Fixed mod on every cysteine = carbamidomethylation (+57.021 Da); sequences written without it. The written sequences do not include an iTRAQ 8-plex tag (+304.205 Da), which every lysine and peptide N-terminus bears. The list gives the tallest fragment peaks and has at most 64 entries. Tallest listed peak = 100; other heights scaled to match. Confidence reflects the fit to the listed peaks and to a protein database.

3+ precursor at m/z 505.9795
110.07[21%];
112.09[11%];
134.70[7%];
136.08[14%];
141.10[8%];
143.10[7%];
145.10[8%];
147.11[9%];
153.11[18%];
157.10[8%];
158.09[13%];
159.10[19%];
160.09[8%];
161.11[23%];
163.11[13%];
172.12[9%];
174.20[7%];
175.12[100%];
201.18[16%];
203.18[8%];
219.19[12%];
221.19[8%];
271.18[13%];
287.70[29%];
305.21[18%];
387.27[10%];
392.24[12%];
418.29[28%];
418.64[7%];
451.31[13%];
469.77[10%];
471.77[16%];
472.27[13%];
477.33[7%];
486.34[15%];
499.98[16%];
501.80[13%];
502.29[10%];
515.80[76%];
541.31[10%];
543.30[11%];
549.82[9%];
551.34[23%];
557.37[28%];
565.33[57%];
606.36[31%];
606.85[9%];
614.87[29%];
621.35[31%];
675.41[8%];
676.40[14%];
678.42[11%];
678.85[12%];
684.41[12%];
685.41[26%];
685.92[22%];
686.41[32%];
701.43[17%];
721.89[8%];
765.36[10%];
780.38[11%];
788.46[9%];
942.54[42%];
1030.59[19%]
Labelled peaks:
112.09  immonium R-NH3
158.09  y1-NH3+
175.12  y1+
271.18  y2-NH3+
287.70  b2++
305.21  whole tag
387.27  y3+
418.29  b1+
471.77  y9++
486.34  y4+
499.98  parent-H2O+++
515.80  b7++
541.31  y10-NH3++
549.82  y10++
557.37  b2-NH3+
565.33  b8++
606.36  b9-NH3++
606.85  b9-NH3++ isotope
614.87  b9++
701.43  y6+
788.46  y7+
942.54  y9+
1030.59  b7+
Best hit: IRPGSSQVVLR (0.99)
Modified residues: only the fixed ones
Elemental formula: C59[13C]7H118N21[15N]O18
Monoisotopic mass: 1514.9200 Da
Cleavages seen: 8 of 10
Measured neutral mass: 1514.917 Da

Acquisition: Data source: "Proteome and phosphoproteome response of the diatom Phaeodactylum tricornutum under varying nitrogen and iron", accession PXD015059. Derived from Phaeodactylum tricornutum. The sample: material: cells; fraction: fraction 2. Data were collected on LTQ Orbitrap Velos.